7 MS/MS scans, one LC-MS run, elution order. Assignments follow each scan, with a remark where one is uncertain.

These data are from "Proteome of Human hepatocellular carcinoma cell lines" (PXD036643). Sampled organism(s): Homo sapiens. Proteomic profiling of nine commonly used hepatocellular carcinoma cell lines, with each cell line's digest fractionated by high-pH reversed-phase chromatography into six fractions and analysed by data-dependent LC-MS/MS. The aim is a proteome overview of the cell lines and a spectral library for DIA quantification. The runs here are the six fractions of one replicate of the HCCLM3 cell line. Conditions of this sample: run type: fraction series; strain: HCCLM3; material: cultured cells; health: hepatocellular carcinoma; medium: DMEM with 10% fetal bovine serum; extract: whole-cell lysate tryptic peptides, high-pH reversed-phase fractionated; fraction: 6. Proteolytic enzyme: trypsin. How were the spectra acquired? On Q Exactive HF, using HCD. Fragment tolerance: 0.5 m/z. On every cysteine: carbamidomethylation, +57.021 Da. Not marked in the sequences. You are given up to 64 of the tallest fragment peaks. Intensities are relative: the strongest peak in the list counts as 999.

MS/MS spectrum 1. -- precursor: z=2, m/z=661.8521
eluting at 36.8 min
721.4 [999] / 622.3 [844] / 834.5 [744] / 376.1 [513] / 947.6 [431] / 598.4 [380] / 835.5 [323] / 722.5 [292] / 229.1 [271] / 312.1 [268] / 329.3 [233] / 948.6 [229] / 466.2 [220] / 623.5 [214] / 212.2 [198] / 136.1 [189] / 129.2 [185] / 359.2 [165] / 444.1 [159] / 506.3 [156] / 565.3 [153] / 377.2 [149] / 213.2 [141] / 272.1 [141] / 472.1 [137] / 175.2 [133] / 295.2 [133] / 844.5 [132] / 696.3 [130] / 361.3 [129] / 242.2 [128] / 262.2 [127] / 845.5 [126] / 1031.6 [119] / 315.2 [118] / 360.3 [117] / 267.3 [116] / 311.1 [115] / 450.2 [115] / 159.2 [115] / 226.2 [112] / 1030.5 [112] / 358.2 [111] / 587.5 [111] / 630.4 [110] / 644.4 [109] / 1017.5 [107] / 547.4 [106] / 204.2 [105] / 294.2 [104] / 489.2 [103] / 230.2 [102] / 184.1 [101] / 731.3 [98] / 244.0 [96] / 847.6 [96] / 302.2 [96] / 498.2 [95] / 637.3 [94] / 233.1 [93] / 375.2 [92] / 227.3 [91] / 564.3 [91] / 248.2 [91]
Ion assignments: y1 at 175.2; y2 at 272.1; y3 at 329.3; y4 at 466.2; y5 at 565.3; y6 at 622.3; y7 at 721.4; y7++ at 361.3; y8 at 834.5; y9 at 947.6; b2 at 229.1; b3 at 376.1; b4 at 489.2; y3-H2O at 311.1; b3-NH3 at 359.2; b4-NH3 at 472.1; y3-NH3 or y6++ at 312.1; b3 isotope at 377.2; y6 isotope at 623.5; y7 isotope at 722.5; y8 isotope at 835.5; y9 isotope at 948.6
Best candidate: NNM[+15.9949]LLVGVHGPR (very high, 99%)
Chemical formula: C56H95N19O16S
Calculated monoisotopic mass: 1321.6925 Da
Backbone bonds with an ion: 10 of 11
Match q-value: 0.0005
Protein match: Filamin-A (FLNA, P21333)
Residues: 2587-2598

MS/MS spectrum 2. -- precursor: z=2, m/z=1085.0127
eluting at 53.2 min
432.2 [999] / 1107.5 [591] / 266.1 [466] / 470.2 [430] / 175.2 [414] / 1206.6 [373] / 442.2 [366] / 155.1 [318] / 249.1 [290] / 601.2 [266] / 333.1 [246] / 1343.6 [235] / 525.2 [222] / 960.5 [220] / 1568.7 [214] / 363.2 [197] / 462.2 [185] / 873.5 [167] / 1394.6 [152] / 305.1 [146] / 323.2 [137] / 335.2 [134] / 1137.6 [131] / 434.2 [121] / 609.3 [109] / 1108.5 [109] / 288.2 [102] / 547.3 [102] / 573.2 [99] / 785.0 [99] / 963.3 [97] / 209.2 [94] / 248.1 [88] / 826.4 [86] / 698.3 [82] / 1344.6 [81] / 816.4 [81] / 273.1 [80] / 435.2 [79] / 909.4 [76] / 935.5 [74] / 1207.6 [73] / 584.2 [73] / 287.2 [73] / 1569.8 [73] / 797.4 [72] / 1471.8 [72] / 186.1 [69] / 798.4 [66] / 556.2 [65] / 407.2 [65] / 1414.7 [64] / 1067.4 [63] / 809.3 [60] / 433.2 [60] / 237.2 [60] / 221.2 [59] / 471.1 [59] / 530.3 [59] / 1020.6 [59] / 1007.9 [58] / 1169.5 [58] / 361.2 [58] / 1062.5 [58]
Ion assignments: y1 at 175.2; y3 at 361.2; y4 at 432.2; y5 at 547.3; y8 at 816.4; y9 at 873.5; y10 at 960.5; y11 at 1107.5; y12 at 1206.6; y13 at 1343.6; y14 at 1414.7; y15 at 1471.8; y16 at 1568.7; y16++ at 785.0; b2 at 266.1; b3 at 323.2; b4 at 470.2; b5 at 601.2; b6 at 698.3; b8 at 826.4; b9 at 963.3; b10 at 1062.5; y2-NH3 at 273.1; y5-NH3 at 530.3; b2-H2O at 248.1; b2-NH3 at 249.1; b3-H2O at 305.1; b5-NH3 at 584.2; b8-NH3 at 809.3; a4 at 442.2; a5 at 573.2; a9 at 935.5; y4 isotope at 433.2; b4 isotope at 471.1; y11 isotope at 1108.5; y12 isotope at 1207.6; y13 isotope at 1344.6; y16 isotope at 1569.8
Best candidate: HQGFMPGAHVFSGGVLDAADR (very high, 99%)
Chemical formula: C95H141N29O28S
Calculated monoisotopic mass: 2168.0222 Da
Backbone bonds with an ion: 16 of 20
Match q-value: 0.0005
Protein match: Acyl-coenzyme A diphosphatase NUDT19 (NUDT19, A8MXV4)
Residues: 52-72

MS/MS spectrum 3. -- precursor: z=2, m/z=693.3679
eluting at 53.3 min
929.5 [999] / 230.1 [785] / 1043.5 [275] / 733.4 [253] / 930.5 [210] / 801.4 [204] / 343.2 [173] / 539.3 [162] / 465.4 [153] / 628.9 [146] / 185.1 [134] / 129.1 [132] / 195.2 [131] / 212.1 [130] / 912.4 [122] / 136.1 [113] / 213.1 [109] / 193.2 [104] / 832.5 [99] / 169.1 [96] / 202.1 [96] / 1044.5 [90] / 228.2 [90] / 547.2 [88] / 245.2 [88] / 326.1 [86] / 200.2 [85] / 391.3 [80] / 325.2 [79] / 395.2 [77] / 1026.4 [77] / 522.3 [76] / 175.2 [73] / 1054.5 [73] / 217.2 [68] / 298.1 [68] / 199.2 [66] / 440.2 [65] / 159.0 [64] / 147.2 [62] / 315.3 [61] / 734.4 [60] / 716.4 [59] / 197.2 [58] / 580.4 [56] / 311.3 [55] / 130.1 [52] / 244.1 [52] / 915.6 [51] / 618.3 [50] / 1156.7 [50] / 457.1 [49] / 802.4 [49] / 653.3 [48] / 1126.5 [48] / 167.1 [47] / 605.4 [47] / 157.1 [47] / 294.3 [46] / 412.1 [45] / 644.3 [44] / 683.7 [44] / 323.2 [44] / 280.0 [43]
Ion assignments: y1 at 147.2; y2 at 294.3; y3 at 391.3; y4 at 547.2; y5 at 733.4; y6 at 832.5; y7 at 929.5; y7++ at 465.4; y8 at 1043.5; y8++ at 522.3; y9 at 1156.7; b2 at 230.1; b3 at 343.2; b4 at 457.1; b6 at 653.3; y1-H2O at 129.1; y5-NH3 at 716.4; y7-NH3 at 912.4; b2-H2O at 212.1; b3-H2O at 325.2; b3-NH3 at 326.1; b4-NH3 at 440.2; a2 at 202.1; a3 at 315.3; imm W at 159.0; y5 isotope at 734.4; y7 isotope at 930.5; y8 isotope at 1044.5
Best candidate: NN[+0.9840]LNPVWRPFK (low, 50%); or N[+0.9840]NLNPVWRPFK (low, 45%)
The doubt is over which residue is modified.
Protein match: Copine-3 (CPNE3, O75131)
Residues: 185-195

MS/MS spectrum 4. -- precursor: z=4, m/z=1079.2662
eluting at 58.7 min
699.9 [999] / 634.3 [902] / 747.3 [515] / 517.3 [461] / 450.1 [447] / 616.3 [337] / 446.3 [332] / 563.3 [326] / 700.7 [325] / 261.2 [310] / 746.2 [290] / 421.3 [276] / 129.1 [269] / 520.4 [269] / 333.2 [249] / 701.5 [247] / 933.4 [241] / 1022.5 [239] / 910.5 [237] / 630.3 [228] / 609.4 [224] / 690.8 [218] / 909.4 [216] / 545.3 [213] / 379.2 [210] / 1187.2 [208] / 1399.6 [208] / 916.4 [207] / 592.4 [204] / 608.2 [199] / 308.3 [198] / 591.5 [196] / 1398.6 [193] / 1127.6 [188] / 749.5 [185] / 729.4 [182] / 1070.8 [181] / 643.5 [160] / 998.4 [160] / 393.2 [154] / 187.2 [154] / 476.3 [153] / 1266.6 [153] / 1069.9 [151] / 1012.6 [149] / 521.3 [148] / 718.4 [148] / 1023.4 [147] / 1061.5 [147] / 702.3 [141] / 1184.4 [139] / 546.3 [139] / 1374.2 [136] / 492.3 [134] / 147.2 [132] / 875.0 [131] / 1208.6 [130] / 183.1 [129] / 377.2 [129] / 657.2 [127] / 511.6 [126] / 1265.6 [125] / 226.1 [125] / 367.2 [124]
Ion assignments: y1 at 147.2; y2 at 261.2; y5 at 608.2; y8 at 998.4; y10 at 1208.6; y11 at 1265.6; y24+++ at 916.4; b6 at 609.4; b7 at 746.2; b8 at 909.4; b9 at 1022.5; b12 at 1398.6; b12++ at 699.9; b13++ at 749.5; y1-H2O at 129.1; a2 at 187.2; a7 at 718.4; b9 isotope at 1023.4; b12 isotope at 1399.6
Best candidate: LTADAHHYLCTDVAPPLIVHNIQN[+0.9840]GCHGPICTEYAINK (low, 60%); or LTADAHHYLCTDVAPPLIVHN[+0.9840]IQNGCHGPICTEYAINK (very low, 15%); or LTADAHHYLCTDVAPPLIVHNIQ[+0.9840]NGCHGPICTEYAINK (very low, 5%)
The doubt is over which residue is modified.

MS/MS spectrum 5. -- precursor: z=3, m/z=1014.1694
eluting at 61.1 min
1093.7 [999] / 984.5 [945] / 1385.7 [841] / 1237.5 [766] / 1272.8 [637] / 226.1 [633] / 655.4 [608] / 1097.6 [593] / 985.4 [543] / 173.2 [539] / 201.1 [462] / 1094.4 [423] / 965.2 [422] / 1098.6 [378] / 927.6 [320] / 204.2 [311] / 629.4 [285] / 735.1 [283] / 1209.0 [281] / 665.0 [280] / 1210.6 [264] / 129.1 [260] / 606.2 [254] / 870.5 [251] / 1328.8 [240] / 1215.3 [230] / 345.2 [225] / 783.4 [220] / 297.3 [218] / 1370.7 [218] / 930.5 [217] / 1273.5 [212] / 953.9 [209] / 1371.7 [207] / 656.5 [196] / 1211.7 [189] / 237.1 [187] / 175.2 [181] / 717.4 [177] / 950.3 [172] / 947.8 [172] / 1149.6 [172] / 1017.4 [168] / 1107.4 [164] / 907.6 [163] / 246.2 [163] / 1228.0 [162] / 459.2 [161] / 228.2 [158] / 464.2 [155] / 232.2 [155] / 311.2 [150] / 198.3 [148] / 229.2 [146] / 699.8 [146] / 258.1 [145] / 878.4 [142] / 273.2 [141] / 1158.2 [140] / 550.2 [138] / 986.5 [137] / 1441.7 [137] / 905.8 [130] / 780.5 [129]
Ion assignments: y1 at 175.2; y2 at 232.2; y3 at 345.2; y4 at 459.2; y6 at 655.4; y7 at 783.4; y8 at 870.5; y9 at 927.6; y9++ at 464.2; y10 at 984.5; y11 at 1097.6; y12 at 1210.6; y13 at 1370.7; y14 at 1441.7; y18++ at 905.8; y19++ at 953.9; y22++ at 1158.2; y23++ at 1209.0; y24++ at 1237.5; y25++ at 1272.8; y27++ at 1385.7; y28+++ at 947.8; b2 at 201.1; b6-H2O at 550.2; a2 or y3++ at 173.2; y6 isotope at 656.5; y10 isotope at 985.4; y11 isotope at 1098.6; y12 isotope at 1211.7; y13 isotope at 1371.7
Best candidate: SLAPQAGTEPCPPEAAACLLGGSKPVNLGR + a sodium ion in place of a proton (+21.982 Da) (site open) (high, 90%)
Protein match: Cation-independent mannose-6-phosphate receptor (IGF2R, P11717)
Residues: 1410-1439

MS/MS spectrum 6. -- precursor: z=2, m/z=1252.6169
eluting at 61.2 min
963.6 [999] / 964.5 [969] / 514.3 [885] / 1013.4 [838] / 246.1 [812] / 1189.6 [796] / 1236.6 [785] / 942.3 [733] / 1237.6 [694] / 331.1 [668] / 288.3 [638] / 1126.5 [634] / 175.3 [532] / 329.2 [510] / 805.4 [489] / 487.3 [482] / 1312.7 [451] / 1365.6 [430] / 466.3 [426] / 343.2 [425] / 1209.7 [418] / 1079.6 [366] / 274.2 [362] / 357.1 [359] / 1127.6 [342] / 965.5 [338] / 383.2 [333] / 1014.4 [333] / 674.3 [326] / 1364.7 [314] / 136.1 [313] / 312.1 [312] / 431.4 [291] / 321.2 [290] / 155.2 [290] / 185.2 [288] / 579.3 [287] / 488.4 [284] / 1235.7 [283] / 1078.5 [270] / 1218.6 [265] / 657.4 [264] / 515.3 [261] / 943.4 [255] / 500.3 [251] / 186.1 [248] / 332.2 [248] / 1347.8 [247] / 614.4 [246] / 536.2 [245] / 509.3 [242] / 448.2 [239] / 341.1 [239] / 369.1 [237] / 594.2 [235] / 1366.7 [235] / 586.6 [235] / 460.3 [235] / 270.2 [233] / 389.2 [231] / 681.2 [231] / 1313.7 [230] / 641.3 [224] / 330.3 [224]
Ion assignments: y1 at 175.3; y3 at 329.2; y5 at 487.3; y6 at 586.6; y9 at 963.6; y10 at 1078.5; y12 at 1236.6; y13 at 1364.7; b3 at 270.2; b6 at 641.3; y12-H2O at 1218.6; b7-NH3 at 681.2; a2 at 185.2; imm Y at 136.1; y12 isotope at 1237.6
Best candidate: VLGCNPGPMTLQGTN[+0.9840]TYLVGTGPR (high, 85%)
Chemical formula: C107H174N30O35S2
Calculated monoisotopic mass: 2503.2199 Da
Backbone bonds with an ion: 10 of 23
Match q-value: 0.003
Protein match: Endoribonuclease LACTB2 (LACTB2, Q53H82)
Residues: 18-41

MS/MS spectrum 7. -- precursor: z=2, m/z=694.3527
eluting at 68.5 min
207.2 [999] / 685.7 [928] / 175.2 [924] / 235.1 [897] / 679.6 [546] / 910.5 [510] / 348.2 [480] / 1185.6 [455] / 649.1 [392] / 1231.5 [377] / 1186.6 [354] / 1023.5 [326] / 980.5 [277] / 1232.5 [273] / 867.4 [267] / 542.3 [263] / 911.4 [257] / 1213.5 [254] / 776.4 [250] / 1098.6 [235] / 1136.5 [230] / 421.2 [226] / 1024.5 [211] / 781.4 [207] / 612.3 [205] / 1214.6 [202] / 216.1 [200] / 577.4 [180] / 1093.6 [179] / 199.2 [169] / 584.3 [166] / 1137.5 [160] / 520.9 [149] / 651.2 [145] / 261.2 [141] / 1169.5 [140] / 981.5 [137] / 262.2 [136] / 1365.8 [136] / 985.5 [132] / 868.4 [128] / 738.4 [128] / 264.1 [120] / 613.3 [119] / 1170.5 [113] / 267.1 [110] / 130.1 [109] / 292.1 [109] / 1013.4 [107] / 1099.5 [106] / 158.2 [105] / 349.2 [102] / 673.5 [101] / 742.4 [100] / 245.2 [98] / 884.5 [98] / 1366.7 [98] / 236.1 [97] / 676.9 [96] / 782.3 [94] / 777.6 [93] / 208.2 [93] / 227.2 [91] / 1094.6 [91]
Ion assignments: y1 at 175.2; y2 at 262.2; y6 at 776.4; y8++ at 520.9; y9++ at 577.4; b2 at 235.1; b3 at 348.2; b5 at 612.3; b8 at 1013.4; b10 at 1213.5; y2-NH3 at 245.2; y7-NH3 at 910.5; y8-NH3 at 1023.5; a2 at 207.2; a5 at 584.3; a8 at 985.5; a9 at 1098.6; prec-H2O++ at 685.7; y6 isotope at 777.6; y7-NH3 isotope at 911.4; y8-NH3 isotope at 1024.5; b10 isotope at 1214.6
Best candidate: SFLIEIQCISR and a sodium ion in place of a proton (+21.982 Da), position not fixed by the fragments (high, 90%)
Protein match: Caveolin-1 (CAV1, Q03135)
Residues: 136-146